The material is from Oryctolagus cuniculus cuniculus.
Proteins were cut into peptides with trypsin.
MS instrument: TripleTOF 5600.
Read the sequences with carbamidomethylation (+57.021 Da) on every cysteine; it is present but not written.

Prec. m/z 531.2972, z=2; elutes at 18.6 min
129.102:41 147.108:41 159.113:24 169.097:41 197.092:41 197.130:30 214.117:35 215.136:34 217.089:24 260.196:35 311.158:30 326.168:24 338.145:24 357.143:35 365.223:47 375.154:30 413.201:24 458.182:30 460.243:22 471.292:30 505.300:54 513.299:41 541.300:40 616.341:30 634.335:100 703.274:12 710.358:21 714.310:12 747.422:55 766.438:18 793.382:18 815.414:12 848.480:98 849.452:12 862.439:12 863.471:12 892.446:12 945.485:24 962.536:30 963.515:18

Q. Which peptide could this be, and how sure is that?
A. VNTIESSAIK (99%)

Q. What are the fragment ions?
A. 634.335: y6, 848.480: y8, 747.422: y7, 505.300: y5, 129.102: y1-H2O, 197.092: b2-NH3, 214.117: b2, 260.196: y2, 616.341: y6-H2O, 945.485: y9-NH3

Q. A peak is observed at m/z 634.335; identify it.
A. It is y6 at m/z 634.335: the last 6 residues (ESSAIK), charge 1+.

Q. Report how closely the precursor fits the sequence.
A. Calculated m/z: 531.2955; error: +3.2 ppm.

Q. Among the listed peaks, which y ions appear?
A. y2, y5, y6, y7 and y8.